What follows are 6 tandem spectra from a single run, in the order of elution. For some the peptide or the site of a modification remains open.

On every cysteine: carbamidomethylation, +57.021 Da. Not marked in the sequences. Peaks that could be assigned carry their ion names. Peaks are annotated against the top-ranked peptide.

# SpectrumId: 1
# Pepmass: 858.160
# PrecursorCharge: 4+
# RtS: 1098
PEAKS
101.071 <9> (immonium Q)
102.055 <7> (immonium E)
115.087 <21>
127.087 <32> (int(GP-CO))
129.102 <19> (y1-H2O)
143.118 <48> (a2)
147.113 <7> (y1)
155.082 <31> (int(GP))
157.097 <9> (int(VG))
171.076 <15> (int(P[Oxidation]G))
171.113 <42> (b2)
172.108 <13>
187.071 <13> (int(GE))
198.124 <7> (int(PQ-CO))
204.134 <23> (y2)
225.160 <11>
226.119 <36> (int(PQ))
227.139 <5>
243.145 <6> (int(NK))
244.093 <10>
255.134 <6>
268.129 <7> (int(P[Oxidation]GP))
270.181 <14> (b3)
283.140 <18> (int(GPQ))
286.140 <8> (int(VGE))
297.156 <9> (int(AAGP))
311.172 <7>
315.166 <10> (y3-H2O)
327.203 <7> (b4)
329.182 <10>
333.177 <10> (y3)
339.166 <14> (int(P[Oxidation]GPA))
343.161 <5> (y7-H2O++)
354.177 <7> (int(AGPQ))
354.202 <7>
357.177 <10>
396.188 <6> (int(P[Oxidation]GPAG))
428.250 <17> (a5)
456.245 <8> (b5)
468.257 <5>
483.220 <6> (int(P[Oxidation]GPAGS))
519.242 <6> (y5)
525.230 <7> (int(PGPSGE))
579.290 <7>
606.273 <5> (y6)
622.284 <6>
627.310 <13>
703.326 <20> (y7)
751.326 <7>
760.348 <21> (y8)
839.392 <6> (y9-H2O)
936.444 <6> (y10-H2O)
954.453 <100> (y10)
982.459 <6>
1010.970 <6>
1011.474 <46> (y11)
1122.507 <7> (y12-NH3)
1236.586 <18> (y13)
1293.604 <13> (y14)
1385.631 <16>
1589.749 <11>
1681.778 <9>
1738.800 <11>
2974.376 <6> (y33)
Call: GLVGEP[Oxidation]GPAGSKGESGNKGEP[Oxidation]GAAGPQGPPGPSGEEGK
How sure: unlikely, 30%
Runners-up: GLVGEP[Oxidation]GP[Oxidation]AGSKGESGNKGEPGAAGPQGPPGPSGEEGK (unlikely, 5%); something else (likely, 65%)

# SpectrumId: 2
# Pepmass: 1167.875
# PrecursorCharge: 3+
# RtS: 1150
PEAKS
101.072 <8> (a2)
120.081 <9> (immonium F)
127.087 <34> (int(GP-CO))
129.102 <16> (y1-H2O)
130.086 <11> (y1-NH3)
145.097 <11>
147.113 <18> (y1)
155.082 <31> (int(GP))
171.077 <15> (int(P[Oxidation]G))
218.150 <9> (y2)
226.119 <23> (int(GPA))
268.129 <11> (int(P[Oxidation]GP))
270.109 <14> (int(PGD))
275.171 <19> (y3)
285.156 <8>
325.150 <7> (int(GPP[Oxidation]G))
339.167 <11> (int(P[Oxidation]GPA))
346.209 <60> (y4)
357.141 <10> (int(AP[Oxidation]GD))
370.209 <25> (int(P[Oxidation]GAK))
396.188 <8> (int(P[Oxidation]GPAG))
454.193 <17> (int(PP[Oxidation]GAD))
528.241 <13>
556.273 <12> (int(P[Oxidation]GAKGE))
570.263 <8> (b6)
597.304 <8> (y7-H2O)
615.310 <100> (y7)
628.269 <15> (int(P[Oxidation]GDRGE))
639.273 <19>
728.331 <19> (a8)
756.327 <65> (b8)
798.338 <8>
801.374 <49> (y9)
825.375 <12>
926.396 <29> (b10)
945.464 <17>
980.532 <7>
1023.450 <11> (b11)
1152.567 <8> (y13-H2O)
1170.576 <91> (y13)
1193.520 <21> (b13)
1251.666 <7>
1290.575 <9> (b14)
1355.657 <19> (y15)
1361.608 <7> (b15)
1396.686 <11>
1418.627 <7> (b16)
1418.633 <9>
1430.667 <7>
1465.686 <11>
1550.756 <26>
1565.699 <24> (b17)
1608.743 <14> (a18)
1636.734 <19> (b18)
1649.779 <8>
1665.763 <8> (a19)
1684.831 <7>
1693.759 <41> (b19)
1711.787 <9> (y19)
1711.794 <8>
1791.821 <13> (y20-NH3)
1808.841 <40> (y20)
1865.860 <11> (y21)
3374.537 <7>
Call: GAP[Oxidation]GDRGEP[Oxidation]GPP[Oxidation]GPAGFAGPP[Oxidation]GADGQP[Oxidation]GAKGEPGDAGAK
How sure: possible, 55%
Runners-up: something else (possible, 45%)

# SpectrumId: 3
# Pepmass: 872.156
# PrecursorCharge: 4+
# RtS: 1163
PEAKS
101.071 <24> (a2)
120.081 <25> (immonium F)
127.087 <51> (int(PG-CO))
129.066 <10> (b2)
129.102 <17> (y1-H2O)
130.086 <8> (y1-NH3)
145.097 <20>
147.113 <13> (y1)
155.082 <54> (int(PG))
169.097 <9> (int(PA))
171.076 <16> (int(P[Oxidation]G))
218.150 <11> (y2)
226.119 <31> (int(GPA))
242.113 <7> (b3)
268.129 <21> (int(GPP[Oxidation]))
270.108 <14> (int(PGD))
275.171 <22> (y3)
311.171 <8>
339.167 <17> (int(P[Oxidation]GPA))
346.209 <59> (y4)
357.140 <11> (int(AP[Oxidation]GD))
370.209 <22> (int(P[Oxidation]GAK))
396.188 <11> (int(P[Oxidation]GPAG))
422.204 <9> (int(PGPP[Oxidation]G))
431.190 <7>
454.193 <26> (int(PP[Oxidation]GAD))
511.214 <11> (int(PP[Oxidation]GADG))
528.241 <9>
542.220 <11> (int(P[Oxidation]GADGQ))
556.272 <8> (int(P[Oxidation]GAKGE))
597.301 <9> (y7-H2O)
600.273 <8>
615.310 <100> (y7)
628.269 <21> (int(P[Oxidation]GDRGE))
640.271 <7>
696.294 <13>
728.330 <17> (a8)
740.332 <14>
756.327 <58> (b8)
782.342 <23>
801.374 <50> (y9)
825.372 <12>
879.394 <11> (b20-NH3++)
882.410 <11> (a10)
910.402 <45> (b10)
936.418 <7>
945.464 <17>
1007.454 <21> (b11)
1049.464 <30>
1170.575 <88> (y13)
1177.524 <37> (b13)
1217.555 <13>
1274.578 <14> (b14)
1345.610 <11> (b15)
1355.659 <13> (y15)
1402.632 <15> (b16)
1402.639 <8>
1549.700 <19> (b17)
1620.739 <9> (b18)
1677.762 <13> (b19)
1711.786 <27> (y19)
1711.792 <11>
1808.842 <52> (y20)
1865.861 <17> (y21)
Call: GAP[Oxidation]GDRGEPGPP[Oxidation]GPAGFAGPP[Oxidation]GADGQP[Oxidation]GAKGEPGDAGAK
How sure: possible, 55%
Runners-up: GAPGDRGEP[Oxidation]GPP[Oxidation]GPAGFAGPP[Oxidation]GADGQP[Oxidation]GAKGEPGDAGAK (unlikely, 10%); something else (unlikely, 35%)

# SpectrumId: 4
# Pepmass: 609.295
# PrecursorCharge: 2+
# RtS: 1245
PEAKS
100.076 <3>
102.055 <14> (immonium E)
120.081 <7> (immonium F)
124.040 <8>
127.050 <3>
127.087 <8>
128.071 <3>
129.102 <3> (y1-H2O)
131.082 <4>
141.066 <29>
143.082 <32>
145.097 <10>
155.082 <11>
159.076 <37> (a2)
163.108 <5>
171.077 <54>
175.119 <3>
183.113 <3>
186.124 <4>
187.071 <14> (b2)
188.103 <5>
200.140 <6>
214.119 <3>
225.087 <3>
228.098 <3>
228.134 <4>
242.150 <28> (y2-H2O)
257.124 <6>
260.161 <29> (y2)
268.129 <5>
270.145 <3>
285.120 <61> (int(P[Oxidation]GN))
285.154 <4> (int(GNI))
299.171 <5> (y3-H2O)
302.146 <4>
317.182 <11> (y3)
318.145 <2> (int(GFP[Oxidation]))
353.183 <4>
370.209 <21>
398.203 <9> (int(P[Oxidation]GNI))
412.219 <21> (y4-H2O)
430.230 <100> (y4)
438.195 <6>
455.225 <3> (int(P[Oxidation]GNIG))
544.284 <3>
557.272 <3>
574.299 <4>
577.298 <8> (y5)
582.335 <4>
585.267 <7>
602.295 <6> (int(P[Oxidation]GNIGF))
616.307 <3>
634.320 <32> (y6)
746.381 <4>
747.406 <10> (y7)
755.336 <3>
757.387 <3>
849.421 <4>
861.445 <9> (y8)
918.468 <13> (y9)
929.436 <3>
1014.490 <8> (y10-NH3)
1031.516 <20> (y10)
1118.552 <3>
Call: GEP[Oxidation]GNIGFP[Oxidation]GP[Oxidation]K
How sure: likely, 75%
Runners-up: something else (unlikely, 25%)

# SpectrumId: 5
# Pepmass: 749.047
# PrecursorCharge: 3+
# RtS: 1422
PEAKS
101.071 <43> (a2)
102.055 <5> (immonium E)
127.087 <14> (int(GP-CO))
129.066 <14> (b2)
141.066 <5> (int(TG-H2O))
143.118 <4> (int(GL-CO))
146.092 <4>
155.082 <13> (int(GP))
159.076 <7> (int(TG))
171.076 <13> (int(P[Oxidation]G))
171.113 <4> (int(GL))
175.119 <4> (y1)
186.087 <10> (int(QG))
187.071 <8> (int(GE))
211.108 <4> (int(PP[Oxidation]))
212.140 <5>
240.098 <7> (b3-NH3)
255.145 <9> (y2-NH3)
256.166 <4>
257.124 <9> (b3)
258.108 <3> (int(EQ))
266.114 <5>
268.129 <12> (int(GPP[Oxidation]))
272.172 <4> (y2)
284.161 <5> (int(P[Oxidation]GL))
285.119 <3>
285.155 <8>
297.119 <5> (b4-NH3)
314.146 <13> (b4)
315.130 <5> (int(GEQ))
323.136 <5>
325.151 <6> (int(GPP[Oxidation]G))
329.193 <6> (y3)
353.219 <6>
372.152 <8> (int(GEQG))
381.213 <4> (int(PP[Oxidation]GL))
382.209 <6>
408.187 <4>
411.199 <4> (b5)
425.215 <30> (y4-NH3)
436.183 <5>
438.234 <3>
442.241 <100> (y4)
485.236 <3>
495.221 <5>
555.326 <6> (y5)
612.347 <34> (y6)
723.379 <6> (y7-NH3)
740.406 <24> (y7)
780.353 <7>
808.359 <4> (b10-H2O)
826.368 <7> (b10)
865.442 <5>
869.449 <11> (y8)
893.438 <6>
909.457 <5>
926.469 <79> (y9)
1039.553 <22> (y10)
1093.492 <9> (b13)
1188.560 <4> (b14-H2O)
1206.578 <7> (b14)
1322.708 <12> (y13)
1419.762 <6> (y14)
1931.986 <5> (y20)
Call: GAQGPP[Oxidation]GSTGPP[Oxidation]GLIGEQGIP[Oxidation]GPR
How sure: likely, 70%
Runners-up: something else (unlikely, 30%)

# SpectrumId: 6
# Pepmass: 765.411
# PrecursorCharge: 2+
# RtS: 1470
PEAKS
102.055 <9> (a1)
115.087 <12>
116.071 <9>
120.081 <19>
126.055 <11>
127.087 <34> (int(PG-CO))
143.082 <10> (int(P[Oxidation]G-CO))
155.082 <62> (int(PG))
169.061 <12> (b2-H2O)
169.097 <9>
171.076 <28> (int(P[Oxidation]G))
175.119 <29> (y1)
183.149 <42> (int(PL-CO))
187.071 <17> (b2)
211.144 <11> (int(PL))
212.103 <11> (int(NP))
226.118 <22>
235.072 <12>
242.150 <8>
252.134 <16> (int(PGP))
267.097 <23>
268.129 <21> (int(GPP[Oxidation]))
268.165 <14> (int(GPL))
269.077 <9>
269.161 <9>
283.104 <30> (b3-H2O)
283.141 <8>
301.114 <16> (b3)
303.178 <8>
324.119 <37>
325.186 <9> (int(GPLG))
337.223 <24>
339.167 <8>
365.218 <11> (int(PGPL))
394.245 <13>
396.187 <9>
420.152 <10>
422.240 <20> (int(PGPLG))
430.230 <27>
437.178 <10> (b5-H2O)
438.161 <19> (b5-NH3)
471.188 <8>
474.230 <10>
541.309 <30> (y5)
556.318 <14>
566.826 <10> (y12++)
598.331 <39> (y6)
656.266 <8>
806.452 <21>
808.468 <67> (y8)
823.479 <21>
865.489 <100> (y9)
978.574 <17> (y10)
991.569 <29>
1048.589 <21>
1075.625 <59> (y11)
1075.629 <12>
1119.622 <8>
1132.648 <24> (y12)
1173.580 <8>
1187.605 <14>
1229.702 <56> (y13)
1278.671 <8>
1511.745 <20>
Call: EGNPGPLGPIGPP[Oxidation]GVR
How sure: likely, 65%
Runners-up: something else (unlikely, 35%)

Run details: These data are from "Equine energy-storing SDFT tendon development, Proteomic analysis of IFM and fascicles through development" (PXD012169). The sample under study is from Equus caballus. Laser capture microdissection of frozen SDFT sections; RapiGest solubilisation, trypsin digestion; UltiMate 3000 nanoLC on a 1 h gradient coupled to Q Exactive; label-free quantification in PEAKS. Conditions of this sample: material: superficial digital flexor tendon fascicles; time: 0-1 month. Cleaved with trypsin. Data acquired on Q Exactive.